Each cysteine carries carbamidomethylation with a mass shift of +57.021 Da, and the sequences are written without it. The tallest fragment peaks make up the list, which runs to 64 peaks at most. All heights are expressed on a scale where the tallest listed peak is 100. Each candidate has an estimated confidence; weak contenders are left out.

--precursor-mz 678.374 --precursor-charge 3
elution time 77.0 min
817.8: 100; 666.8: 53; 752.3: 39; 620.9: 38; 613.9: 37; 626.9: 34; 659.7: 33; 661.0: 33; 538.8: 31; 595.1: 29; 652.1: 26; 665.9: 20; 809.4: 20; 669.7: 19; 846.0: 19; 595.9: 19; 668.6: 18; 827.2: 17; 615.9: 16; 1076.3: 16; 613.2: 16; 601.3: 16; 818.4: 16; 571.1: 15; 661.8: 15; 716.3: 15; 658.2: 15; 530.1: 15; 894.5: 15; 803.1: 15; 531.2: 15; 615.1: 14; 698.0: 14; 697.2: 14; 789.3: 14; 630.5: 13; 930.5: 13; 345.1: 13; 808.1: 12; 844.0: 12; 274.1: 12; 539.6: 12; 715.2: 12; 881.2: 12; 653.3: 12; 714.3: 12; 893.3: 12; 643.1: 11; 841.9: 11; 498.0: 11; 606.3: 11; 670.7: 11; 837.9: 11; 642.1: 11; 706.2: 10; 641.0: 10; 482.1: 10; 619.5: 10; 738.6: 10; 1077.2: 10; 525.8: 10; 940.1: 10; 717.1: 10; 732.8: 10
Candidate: IGPTEPSPLAILENANGLAR
Est. probability: 90%
Calculated monoisotopic mass: 2032.0953 Da
Matched intensity: 23%
Cleavages seen: 11 of 19
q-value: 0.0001
Residues the ladder does not order: I1-E5, S7-L9, L12-E13, A19-R20
Annotated peaks:
mz,ion
530.1,y5
601.3,y6
715.2,y7
571.1,y11^2+
498.0,b5
595.1,b6
482.1,b10^2+
538.8,b11^2+
659.7,b13^2+
752.3,b15^2+
809.4,b16^2+
837.9,b17^2+
894.5,b18^2+
697.2,y7-18

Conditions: Protein digestion was performed with trypsin. Fragmentation: CID. Low-resolution MS/MS; allow 0.5 m/z on fragment masses.